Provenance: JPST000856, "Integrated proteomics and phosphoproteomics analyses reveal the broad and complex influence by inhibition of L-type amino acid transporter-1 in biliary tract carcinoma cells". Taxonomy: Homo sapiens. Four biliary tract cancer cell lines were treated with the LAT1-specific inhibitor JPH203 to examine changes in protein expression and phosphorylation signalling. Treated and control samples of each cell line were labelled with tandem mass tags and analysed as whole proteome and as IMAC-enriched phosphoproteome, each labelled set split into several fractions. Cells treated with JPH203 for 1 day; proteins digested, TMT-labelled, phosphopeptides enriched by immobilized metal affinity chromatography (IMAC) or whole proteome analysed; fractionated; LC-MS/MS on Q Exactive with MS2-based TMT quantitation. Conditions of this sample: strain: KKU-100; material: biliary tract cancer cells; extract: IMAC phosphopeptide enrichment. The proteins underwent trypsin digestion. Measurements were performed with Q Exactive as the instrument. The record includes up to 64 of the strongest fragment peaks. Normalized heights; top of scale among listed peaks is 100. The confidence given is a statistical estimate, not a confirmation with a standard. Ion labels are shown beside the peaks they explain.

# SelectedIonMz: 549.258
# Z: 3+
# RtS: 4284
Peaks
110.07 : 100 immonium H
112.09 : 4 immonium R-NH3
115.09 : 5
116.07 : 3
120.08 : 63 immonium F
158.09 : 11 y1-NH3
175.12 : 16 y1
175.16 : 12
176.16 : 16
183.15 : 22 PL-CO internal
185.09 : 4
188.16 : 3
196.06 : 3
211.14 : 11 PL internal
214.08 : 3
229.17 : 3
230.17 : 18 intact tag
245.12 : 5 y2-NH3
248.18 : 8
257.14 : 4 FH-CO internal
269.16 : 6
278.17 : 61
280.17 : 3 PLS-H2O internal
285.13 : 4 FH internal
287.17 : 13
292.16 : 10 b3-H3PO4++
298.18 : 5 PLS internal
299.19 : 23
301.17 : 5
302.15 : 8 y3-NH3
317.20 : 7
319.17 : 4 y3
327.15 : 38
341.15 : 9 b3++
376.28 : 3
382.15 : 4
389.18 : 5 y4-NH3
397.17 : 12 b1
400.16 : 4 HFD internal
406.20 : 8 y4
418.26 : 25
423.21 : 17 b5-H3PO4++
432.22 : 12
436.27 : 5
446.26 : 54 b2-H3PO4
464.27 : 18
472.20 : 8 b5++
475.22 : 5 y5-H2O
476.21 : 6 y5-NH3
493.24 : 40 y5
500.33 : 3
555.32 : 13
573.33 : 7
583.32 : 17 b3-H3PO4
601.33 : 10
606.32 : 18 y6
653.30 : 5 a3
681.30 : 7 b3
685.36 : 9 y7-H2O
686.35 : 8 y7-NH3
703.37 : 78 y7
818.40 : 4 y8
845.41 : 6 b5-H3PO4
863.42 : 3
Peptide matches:
#1 (+229.16)-S(+79.97)FHFDPLSSGSR, almost certain
PTMs: a TMT 6/10/11-plex tag on the N-terminus and phosphorylation on S1
Molecular formula: C67[13C]4H106N18[15N]O24P
Calculated monoisotopic mass: 1644.7500 Da
Intensity explained: 66%
Source protein: Palmitoyltransferase ZDHHC5 (ZDHHC5, Q9C0B5)
Protein positions: 415-426
Measured neutral mass: 1644.752 Da
Stretches of unproven order: F2-H3, G10-S11